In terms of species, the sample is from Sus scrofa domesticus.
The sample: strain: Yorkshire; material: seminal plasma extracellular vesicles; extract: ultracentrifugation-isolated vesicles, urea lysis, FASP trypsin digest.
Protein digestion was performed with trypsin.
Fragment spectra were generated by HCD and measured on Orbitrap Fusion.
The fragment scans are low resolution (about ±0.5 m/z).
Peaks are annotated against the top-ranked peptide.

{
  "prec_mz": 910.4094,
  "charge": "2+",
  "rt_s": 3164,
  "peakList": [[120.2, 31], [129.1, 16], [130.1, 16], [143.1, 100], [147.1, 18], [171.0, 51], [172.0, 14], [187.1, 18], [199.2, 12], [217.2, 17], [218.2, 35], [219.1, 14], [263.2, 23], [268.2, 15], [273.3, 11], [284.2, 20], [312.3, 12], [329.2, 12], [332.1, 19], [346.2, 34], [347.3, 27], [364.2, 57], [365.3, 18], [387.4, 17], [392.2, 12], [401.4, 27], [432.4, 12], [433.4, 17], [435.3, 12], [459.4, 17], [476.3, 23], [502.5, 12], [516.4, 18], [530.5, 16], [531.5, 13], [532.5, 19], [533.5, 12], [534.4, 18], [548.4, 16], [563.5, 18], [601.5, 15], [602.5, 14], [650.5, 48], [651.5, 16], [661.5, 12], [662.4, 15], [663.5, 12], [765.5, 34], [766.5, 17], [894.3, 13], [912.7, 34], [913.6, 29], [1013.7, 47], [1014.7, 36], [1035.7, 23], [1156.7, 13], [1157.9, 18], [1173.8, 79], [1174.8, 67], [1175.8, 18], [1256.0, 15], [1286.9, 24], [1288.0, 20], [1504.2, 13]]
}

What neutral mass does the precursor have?
With 1.00728 as the proton mass, (m/z − 1.00728) × 2 = 1818.804 Da.

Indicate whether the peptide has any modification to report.
Yes, it bears carbamidomethylation on C7.

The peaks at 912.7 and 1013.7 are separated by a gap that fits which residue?
Gap 101.0: threonine (T), residue mass 101.0.

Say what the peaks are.
147.1 [y1], 218.2 [y2], 476.3 [y4], 563.5 [y5], 650.5 [y6], 765.5 [y7], 912.7 [y8], 1013.7 [y9], 1173.8 [y10], 1286.9 [y11], 171.0 [b2], 433.4 [b4], 534.4 [b5], 459.4 [y4-NH3], 516.4 [b5-H2O], 143.1 [a2], 120.2 [imm. F], 651.5 [y6 M+1], 766.5 [y7 M+1], 1014.7 [y9 M+1], 1174.8 [y10 M+1], 1288.0 [y11 M+1]

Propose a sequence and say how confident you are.
1. AVFDTLC(cam)TFDSSEEAK (secure, 99%)

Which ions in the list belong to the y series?
y1, y2, y4, y5, y6, y7, y8, y9, y10 and y11.